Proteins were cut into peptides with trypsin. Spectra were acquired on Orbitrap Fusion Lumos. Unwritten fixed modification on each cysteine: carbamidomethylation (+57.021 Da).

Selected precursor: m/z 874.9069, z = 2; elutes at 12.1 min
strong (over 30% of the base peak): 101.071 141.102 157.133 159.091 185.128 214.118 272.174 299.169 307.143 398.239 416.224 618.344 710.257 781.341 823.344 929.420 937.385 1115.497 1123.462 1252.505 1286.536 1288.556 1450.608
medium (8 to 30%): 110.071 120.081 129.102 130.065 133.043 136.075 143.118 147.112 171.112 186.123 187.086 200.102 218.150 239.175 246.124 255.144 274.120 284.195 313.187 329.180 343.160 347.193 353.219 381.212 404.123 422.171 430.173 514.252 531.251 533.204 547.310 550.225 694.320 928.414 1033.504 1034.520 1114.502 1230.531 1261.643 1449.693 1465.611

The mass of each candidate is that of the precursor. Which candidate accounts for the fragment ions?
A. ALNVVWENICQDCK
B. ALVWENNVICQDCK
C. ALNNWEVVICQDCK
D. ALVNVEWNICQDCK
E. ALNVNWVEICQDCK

(D)

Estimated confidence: 99%
Fragment annotation: y1 at 147.112 | y2 at 307.143 | y3 at 422.171 | y4 at 550.225 | y5 at 710.257 | y6 at 823.344 | y7 at 937.385 | y8 at 1123.462 | y9 at 1252.505 | y11 at 1465.611 | b2 at 185.128 | b3 at 284.195 | b4 at 398.239 | y1-H2O at 129.102 | y4-NH3 at 533.204 | b4-NH3 at 381.212 | a2 at 157.133 | int. VNV at 313.187 | int. NVE at 343.160 | int. CQD at 404.123 | int. EWN at 430.173 | immonium Q at 101.071 | immonium C(cam) at 133.043 | immonium W at 159.091